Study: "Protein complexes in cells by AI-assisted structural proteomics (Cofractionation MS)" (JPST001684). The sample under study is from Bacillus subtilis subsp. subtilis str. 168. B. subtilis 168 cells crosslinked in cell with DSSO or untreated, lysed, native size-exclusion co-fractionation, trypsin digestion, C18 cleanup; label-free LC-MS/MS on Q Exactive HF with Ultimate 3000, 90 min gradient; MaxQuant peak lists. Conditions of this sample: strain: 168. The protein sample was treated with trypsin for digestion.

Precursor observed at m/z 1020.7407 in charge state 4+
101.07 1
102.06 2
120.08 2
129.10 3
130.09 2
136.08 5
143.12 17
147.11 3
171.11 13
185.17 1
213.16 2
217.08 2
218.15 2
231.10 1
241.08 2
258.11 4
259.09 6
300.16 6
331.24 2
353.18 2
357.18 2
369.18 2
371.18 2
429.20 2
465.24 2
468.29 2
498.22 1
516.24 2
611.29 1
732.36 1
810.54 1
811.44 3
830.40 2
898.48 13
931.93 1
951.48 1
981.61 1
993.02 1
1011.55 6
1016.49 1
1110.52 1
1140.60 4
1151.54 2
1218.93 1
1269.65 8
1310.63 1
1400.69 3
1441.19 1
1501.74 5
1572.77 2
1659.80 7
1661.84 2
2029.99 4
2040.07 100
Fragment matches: y1 +K (147.11); y2 +A (218.15); y3 +L (331.24); y4 +H (468.29); y8 (811.44); y9 +S (898.48); y10 +I (1011.55); y11 +E (1140.60); y12 +Q(+0.98) (1269.65); y13 +M (1400.69); y14 +T (1501.74); y15 +A (1572.77); y16 +S (1659.80); y16^2 (830.40); y19 +EQI (2029.99); b2 +GL (171.11); b3 +E (300.16); b4 +E (429.20); b5 +S (516.24); y1-H2O (129.10); y1-NH3 (130.09); b5-H2O (498.22); b18-H2O^2 (931.93); a2 (143.12); precursor-NH3^4 (1016.49); internal ES (217.08); internal EE-CO (231.10); internal EE-H2O (241.08); internal EQ (258.11); internal EE (259.09); internal VEQ (357.18); immonium Q (101.07); immonium E (102.06)
Possible sequences:
1. GLEESIESINQHTDGQAAAVEQISATMQ(+0.98)EISGSAQHLAK [0.90]
Modified residues: deamidation on Q28; Backbone bonds with an ion: 18 of 38; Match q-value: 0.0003; From protein: Putative sensory transducer protein YfmS (yfmS, O06477); Protein positions: 239-277; Organism: Bacillus subtilis; Neutral mass: 4078.934 Da; Stretches of unproven order: G1-L2, I6-V20, E21-I23, G32-Q35